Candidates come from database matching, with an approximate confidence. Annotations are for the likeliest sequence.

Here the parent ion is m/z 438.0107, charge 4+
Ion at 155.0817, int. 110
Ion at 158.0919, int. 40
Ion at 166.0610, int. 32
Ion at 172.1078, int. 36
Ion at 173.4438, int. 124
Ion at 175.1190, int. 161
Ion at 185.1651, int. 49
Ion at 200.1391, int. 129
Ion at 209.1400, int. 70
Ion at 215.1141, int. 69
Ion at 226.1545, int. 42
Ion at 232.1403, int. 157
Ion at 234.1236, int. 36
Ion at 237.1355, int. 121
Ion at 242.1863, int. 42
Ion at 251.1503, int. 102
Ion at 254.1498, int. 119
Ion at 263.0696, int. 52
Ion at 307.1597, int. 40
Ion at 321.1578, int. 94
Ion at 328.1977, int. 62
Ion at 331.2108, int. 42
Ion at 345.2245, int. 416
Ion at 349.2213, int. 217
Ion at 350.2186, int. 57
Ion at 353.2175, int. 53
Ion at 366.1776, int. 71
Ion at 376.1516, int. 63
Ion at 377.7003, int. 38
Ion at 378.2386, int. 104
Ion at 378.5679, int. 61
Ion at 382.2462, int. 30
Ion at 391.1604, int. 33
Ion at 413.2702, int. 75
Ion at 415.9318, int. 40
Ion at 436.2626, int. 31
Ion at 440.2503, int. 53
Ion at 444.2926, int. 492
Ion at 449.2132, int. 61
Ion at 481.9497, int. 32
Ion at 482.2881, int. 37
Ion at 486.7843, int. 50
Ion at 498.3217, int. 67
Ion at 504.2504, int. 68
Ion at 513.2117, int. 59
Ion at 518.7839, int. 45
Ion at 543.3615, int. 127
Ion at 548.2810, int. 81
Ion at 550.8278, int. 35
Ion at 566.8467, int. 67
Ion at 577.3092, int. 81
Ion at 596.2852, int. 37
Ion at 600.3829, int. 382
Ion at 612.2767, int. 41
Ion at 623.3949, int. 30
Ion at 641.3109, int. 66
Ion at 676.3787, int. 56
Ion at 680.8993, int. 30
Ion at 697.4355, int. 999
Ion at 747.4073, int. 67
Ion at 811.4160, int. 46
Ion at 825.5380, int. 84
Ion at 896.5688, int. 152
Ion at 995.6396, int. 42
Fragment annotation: 155.0817 [int(PG)], 158.0919 [y1-NH3], 175.1190 [y1], 200.1391 [int(AK)], 209.1400 [int(HV-CO)], 215.1141 [y2-NH3], 226.1545 [int(KP)], 232.1403 [y2], 237.1355 [int(HV)], 242.1863 [b2], 251.1503 [int(LH)], 254.1498 [int(PGV)], 263.0696 [int(M(ox)D)], 328.1977 [y3-NH3], 345.2245 [y3], 349.2213 [y7++], 350.2186 [int(LHV)], 353.2175 [int(PGVV)], 366.1776 [int(DLH)], 376.1516 [int(M(ox)DL)], 377.7003 [b6++], 378.2386 [y11+++], 382.2462 [int(KPGV)], 413.2702 [y8++], 415.9318 [y12+++], 440.2503 [b4-CH4SO], 444.2926 [y4], 498.3217 [y10++], 504.2504 [b4], 513.2117 [int(M(ox)DLH)], 543.3615 [y5], 566.8467 [y11++], 600.3829 [y6], 623.3949 [y12++], 697.4355 [y7], 825.5380 [y8], 896.5688 [y9], 995.6396 [y10]
Top hit: IKM(ox)DLHVAKPGVVIGR - 0.99
Modified residues: oxidation on M3; Molecular formula: C78H137N23O20S; Monoisotopic mass: 1748.0131 Da; Intensity explained: 79%; Cleavages seen: 13 of 15; Protein match: Small ribosomal subunit protein uS3 (rpsC, Q18CG5)

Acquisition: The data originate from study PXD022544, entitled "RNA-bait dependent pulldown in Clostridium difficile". Species sampled: Clostridioides difficile 630. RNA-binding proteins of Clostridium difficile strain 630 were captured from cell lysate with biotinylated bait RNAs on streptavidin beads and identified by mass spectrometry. Bait RNAs coupled to adaptor-biotin streptavidin Dynabeads M-270; lysate applied, washed, eluted with LDS sample buffer; LC-MS/MS on Orbitrap Fusion. Peptides were generated by digestion with trypsin. Spectra from Orbitrap Fusion, fragmentation method HCD.